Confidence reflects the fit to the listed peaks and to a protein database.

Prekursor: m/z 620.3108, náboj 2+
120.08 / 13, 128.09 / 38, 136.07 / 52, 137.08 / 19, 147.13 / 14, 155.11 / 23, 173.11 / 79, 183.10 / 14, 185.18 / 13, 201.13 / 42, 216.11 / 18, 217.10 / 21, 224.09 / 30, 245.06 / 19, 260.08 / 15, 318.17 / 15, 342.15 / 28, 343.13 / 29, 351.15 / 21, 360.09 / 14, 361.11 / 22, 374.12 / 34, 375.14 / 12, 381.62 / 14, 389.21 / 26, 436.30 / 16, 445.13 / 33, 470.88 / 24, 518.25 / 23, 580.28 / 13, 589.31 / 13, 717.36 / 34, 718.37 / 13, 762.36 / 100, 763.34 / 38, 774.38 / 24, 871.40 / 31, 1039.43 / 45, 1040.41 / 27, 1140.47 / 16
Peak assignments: y1 (155.11), y2 (318.17), y3 (389.21), y4 (518.25), y6 (762.36), y6++ (381.62), y9 (1039.43), y10 (1140.47), b2 (201.13), b2-H2O (183.10), a2 (173.11), F immonium (120.08), Y immonium (136.07), y6 13C (763.34), y9 13C (1040.41)
Match: VTGGYPFEAYK(+8.01), very high, 99%
Mods: a heavy SILAC label on K11
Calculated mass: 1238.6063 Da
Backbone bonds with an ion: 7 of 10
From protein: Ubiquitin-like modifier-activating enzyme 6 (UBA6, A0AVT1)
Residues: 912-922
Taxon: Homo sapiens

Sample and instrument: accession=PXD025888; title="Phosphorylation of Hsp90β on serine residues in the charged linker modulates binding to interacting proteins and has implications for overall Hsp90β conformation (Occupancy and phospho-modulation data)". Sample organism: Homo sapiens. The mass spectrometer was Orbitrap Fusion. Low-resolution MS/MS; allow 0.5 m/z on fragment masses.